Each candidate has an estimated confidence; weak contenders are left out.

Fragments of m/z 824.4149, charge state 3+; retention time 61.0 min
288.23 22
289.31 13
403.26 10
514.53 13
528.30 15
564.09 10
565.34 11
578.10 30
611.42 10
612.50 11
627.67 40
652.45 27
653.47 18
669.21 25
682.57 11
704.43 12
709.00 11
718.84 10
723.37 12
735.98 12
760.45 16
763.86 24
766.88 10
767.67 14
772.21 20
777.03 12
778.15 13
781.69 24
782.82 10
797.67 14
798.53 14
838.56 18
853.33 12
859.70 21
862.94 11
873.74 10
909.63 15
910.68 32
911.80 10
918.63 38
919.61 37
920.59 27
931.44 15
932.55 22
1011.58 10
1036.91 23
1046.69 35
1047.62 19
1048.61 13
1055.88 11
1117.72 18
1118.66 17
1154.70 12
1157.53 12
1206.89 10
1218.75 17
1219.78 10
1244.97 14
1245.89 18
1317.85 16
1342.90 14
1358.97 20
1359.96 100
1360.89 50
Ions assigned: 652.45 (y5) | 838.56 (y7 +AD) | 909.63 (y8 +A) | 1046.69 (y9 +H) | 1117.72 (y10 +A) | 1218.75 (y11 +T) | 1317.85 (y12 +V) | 709.00 (y13 2+ +V) | 931.44 (y17 2+) | 611.42 (b5) | 682.57 (b6 +A) | 918.63 (b8 +VH) | 1154.70 (b10 +HV) | 578.10 (b10 2+) | 627.67 (b11 2+ +V) | 853.33 (b16 2+) | 910.68 (b17 2+ +D) | 669.21 (b12-H2O 2+) | 1047.62 (y9 iso1) | 1219.78 (y11 iso1)
Best hit: RLEPDAVHHVVTAHAADAGWYR
Assignment confidence: confident
Molecular formula: C110H163N35O31 | Theoretical neutral mass: 2470.2254 Da | Mass error: -1.0 ppm | Matched intensity: 34% | Order not shown by the fragments: R1-D5, V7-H8, A18-R22

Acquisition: This sample is of Haloferax volcanii origin. The sample: material: cytoplasmic extract, nickel affinity eluate; extract: His6-tag co-affinity isolation, tryptic digest. Protein digestion was performed with trypsin. How were the spectra acquired? On LTQ Orbitrap Velos, using CID. Fragment m/z values are accurate only to about 0.5.